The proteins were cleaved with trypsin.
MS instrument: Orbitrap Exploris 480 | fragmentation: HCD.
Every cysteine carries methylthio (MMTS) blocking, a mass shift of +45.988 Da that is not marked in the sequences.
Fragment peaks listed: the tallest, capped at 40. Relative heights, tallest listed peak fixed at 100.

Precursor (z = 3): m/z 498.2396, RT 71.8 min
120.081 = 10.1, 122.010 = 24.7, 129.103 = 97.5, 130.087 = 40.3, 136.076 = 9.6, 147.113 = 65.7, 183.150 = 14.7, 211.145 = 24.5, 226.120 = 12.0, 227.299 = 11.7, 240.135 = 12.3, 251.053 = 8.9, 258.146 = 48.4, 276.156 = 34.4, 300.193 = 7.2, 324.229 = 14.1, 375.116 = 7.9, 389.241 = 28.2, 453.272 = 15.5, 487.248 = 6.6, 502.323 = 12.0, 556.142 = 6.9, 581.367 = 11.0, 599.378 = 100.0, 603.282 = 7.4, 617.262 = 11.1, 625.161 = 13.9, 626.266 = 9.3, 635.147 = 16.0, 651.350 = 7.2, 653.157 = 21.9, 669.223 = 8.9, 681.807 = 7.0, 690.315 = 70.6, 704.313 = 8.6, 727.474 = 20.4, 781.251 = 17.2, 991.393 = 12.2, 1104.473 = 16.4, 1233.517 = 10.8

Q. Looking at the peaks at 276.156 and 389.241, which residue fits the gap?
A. Here the gap is 113.085, a match for leucine or isoleucine (L/I) with its residue mass of 113.084.

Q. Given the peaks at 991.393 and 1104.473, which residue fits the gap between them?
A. The interval measures 113.080 and matches leucine or isoleucine (L/I), residue mass 113.084.

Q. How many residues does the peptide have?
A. 12 residues in total.

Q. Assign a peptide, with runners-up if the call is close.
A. LKECCD(-h2o)KPLLEK, probability 0.90

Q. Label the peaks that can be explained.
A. y1-18 at 129.10; y1-17 at 130.09; y1 at 147.11; internal PL-28 at 183.15; internal PL at 211.15; internal D(-h2o)K at 226.12; y2-18 at 258.15; y2 at 276.16; y5^2 at 300.19; internal PLL at 324.23; internal CD(-h2o)K at 375.12; y3 at 389.24; internal PLLE at 453.27; y8^2 at 487.25; y4 at 502.32; internal KECC at 556.14; y5-18 at 581.37; y5 at 599.38; y10-18^2 at 617.26; y10^2 at 626.27; b5 at 669.22; y11-17^2 at 681.81; y11^2 at 690.32; y6 at 727.47; b8 at 991.39; b9 at 1104.47; y10-18 at 1233.52

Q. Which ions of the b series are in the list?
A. b5, b8 and b9.

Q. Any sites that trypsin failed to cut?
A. After K2; 1 in total.